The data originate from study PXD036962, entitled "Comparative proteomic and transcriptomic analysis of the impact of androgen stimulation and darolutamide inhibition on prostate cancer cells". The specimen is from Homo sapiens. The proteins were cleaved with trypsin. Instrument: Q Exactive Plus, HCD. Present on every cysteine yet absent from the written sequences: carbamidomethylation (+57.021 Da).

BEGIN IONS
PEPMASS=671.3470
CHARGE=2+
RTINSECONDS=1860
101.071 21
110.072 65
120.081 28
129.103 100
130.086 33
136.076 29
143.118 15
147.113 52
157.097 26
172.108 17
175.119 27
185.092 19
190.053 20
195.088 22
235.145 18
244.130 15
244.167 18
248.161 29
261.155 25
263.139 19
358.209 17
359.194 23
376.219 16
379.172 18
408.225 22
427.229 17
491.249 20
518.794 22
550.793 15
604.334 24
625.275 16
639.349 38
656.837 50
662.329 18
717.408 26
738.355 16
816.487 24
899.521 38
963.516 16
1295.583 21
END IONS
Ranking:
#1 SPGHM[Oxidation]VILDQTK (confident)
Modifications: oxidation on M5
Formula: C57H96N16O19S
Calculated mass: 1340.6758 Da
Precursor error: +2.7 ppm
Explained intensity: 66%
Cleavages seen: 10 of 11
Source protein: SAFB-like transcription modulator (SLTM, Q9NWH9)
Species: Homo sapiens
Observed mass: 1340.679 Da
Residues whose order the peaks leave open: S1-P2
Interpreted peaks: imm(Q) 101.07; imm(H) 110.07; y1-H2O 129.10; y1-NH3 130.09; y1 147.11; a2 157.10; b2 185.09; int(GH) 195.09; y2 248.16; y3-H2O 358.21; y3-NH3 359.19; y3 376.22; b4 379.17; y4 491.25; y9-CH4SO++ 518.79; y9++ 550.79; y5 604.33; b6 625.28; p-CH4SO++ 639.35; y6 717.41; b7 738.36; y7 816.49; y8-CH4SO 899.52; y8 963.52